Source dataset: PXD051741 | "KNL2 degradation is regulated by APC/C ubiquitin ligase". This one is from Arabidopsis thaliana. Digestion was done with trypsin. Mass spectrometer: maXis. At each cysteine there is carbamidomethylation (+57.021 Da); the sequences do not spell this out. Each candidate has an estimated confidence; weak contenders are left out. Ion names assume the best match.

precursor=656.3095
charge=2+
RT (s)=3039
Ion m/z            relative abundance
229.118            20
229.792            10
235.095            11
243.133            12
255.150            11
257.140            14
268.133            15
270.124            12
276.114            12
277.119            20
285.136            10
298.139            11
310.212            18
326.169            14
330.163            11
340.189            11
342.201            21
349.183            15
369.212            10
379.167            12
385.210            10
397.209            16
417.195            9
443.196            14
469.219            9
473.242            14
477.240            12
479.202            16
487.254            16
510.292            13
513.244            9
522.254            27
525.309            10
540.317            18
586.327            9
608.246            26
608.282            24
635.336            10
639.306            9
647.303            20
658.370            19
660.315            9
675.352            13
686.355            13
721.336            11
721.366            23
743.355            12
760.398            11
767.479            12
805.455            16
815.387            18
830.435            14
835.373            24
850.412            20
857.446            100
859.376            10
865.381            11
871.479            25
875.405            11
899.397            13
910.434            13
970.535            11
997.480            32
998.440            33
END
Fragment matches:
m/z 997.48: y8
m/z 835.37: b6
m/z 608.28: y5
m/z 721.37: y6
m/z 647.30: precursor-H2O++
m/z 850.41: y7
m/z 349.18: y3
m/z 477.24: y4
m/z 417.20: y7-NH3++
Peptide call: QWFELMQSSR (99%)
Chemical formula: C58H86N16O17S | Mass error: -2.5 ppm | Matched intensity: 17% | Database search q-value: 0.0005 | Neutral mass: 1310.604 Da